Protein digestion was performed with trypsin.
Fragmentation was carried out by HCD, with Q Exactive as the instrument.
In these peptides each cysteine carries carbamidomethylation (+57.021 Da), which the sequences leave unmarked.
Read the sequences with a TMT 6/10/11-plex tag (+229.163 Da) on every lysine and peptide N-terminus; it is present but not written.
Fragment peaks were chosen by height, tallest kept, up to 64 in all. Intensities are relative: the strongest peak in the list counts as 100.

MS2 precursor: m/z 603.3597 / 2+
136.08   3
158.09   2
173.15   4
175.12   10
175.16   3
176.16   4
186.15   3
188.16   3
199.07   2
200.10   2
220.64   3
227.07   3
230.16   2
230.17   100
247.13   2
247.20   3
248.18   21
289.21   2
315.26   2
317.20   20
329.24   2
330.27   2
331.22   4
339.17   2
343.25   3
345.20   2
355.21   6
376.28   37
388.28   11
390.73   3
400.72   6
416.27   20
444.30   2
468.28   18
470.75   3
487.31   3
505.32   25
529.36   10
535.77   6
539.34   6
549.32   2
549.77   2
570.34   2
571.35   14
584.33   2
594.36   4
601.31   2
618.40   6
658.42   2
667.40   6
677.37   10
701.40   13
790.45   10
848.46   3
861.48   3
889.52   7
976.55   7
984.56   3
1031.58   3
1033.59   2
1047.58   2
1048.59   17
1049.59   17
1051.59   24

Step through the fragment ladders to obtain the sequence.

With a charge of 2+, the precursor at m/z 603.3597 amounts to 1204.705 Da as a neutral molecule.

Series: y; read from: C-terminus; start: water plus a proton (19.018):
y1 376.28: +357.26 = K(+229.16)
y2 505.32: +129.04 = E
y4 677.37: +172.05 = a gap, perhaps D + G
y5 790.45: +113.08 = L/I
y6 889.52: +99.07 = V
From the final y ion to the full peptide (MH+): 316.19 = S with the terminal +229.16

With a proton (1.007) as the starting point, the b ladder from the N-terminus reads:
b1 317.20: +316.19 = S with the terminal +229.16
b2 416.27: +99.07 = V
b3 529.36: +113.09 = L/I
b5 701.40: +172.04 = a gap, perhaps D + G
Remaining mass between the last b ion and MH+ - H2O: 486.30 = a gap, perhaps E + K(+229.16)

These singly charged ions give only part of the sequence: SVL(172.04 Da)EK. I and L are not distinguished.

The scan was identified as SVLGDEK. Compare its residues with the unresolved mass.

GD accounts for the 172.04 gap (calc. 172.048).
Whole peptide: calculated 1204.707 Da, measured 1204.705.

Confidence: 95%
Ions assigned:
230.17 → cleaved tag
289.21 → a(1)
317.20 → b(1)
376.28 → y(1)
388.28 → a(2)
416.27 → b(2)
487.31 → y(2)-H2O
505.32 → y(2)
529.36 → b(3)
594.36 → precursor-H2O²⁺
677.37 → y(4)
701.40 → b(5)
790.45 → y(5)
889.52 → y(6)